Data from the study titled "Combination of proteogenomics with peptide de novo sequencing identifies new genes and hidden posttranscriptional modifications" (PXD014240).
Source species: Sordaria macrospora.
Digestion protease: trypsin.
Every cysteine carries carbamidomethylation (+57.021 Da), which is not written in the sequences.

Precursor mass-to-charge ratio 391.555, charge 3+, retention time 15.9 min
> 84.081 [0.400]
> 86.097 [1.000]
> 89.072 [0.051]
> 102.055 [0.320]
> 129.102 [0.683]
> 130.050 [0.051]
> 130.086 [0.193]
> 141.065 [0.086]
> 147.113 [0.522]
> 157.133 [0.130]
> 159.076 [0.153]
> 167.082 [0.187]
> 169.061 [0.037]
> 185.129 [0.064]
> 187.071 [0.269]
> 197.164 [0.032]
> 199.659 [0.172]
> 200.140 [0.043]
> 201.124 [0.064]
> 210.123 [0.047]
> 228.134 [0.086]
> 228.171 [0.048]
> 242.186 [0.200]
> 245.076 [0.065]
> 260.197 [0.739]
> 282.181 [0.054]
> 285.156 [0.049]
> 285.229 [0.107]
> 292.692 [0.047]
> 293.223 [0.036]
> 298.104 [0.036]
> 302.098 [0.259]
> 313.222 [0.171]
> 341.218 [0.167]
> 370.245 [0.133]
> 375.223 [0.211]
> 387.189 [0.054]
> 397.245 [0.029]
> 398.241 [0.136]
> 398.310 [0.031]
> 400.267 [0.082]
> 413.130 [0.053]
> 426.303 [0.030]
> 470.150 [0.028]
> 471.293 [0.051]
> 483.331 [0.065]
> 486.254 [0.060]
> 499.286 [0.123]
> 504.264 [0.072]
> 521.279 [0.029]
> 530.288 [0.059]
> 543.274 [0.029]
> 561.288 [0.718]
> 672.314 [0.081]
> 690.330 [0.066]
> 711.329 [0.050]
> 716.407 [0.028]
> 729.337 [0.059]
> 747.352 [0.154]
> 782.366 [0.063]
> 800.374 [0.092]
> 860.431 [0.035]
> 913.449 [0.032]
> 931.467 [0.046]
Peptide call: LKAIGEGEDIK
Confidence: 99%
Molecular formula: C51H89N13O18 | Theoretical neutral mass: 1171.6449 Da | Matched intensity: 78% | Bonds covered: 10 of 10 | From protein: DSBA-like thioredoxin domain-containing protein (SMACR_03660, A0A8S8ZWD3) | Residues: 87-97 | Species: Sordaria macrospora
Identified fragments:
  147.113 y1
  260.197 y2
  375.223 y3
  504.264 y4
  561.288 y5
  690.330 y6
  747.352 y7
  860.431 y8
  931.467 y9
  530.288 y10^2
  242.186 b2
  313.222 b3
  426.303 b4
  483.331 b5
  129.102 y1-H2O
  130.086 y1-NH3
  486.254 y4-H2O
  543.274 y5-H2O
  672.314 y6-H2O
  729.337 y7-H2O
  521.279 y10-H2O^2
  285.229 a3
  398.310 a4
  157.133 AI-CO internal
  159.076 GE-CO internal
  169.061 GE-H2O internal
  185.129 AI internal
  187.071 GE internal
  200.140 KA internal
  245.076 ED internal
  302.098 GED internal
  370.245 KAIG internal
  84.081 immonium K-NH3
  86.097 immonium L/I
  102.055 immonium E